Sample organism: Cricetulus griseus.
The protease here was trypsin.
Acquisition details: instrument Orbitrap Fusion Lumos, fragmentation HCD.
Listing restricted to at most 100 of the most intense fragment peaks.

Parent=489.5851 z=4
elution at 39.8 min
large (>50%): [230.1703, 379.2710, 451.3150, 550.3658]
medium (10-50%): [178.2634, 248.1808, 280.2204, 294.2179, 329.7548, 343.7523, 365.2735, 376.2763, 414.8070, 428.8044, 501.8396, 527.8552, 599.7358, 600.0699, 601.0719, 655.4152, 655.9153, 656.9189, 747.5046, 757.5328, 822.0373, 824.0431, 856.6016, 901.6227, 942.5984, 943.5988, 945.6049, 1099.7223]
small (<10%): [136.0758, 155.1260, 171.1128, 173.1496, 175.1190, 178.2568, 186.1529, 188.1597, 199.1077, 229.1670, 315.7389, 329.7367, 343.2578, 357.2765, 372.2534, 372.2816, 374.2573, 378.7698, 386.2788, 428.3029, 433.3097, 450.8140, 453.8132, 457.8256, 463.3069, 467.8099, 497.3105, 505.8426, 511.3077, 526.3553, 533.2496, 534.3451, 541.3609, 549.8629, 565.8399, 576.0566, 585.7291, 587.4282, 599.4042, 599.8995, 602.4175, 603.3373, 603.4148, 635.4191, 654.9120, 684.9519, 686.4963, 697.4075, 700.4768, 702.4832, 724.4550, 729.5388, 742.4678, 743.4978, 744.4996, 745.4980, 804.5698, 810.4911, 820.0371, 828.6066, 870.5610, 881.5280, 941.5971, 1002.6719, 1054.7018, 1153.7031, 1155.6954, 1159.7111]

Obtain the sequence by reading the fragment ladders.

The precursor ion (m/z 489.5851, charge 4+) has a neutral mass of 1954.311 Da.

The y ions, taken from the C-terminus, build up from water plus a proton (19.018):
y1 376.2763: +357.2585 = K(+229.16)
y3 804.5698: +428.2935 = maybe A + K(+229.16); order not shown
y4 901.6227: +97.0529 = P
y5 1002.6719: +101.0492 = T
y6 1099.7223: +97.0504 = P
From the end of the y ladder to the whole peptide (MH+): 855.60 = an unread stretch

b series from the N-terminal end, starting value H+ (1.007):
b1 587.4282: +586.4209 = K(+229.16) with the terminal +229.16
b2 686.4963: +99.0681 = V
b3 757.5328: +71.0365 = A
b4 856.6016: +99.0688 = V
b6 1054.7018: +198.1002 = maybe P + T; order not shown

Putting the steps together: [TMT6plex]-K[TMT6plex]VAVPTP[428.2935]K[TMT6plex]. This is not a full sequence.

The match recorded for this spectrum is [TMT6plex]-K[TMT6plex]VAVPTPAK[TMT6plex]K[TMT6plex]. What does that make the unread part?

428.2935 = AK[TMT6plex] (calculated 428.295)
Its calculated mass is 1954.311 Da, and the precursor gives 1954.311.

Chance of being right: 99%
Peak assignments: 379.2710 [b3^2], 550.3658 [y6^2], 451.3150 [y4^2], 230.1703 [whole tag], 428.8044 [b4^2], 343.7523 [b2^2], 376.2763 [y1], 901.6227 [y4], 757.5328 [b3], 294.2179 [b1^2], 856.6016 [b4], 1099.7223 [y6], 501.8396 [y5^2], 527.8552 [b6^2], 171.1128 [internal-VA], 587.4282 [b1], 599.8995 [y7^2], 686.4963 [b2], 828.6066 [a4], 199.1077 [internal-PT], 684.9519 [y9^2], 526.3553 [internal-PAK[TMT6plex]], 1054.7018 [b6], 1002.6719 [y5], 729.5388 [a3], 804.5698 [y3], 724.4550 [internal-PTPAK[TMT6plex]], 541.3609 [y6-H2O^2], 635.4191 [y8^2]
Likely also present: [TMT6plex]-K[TMT6plex]AIYASK[TMT6plex]/3 at m/z 489.99, with 463.3069 [y2], 534.3451 [y3], 697.4075 [y4], 810.4911 [y5], 881.5280 [y6]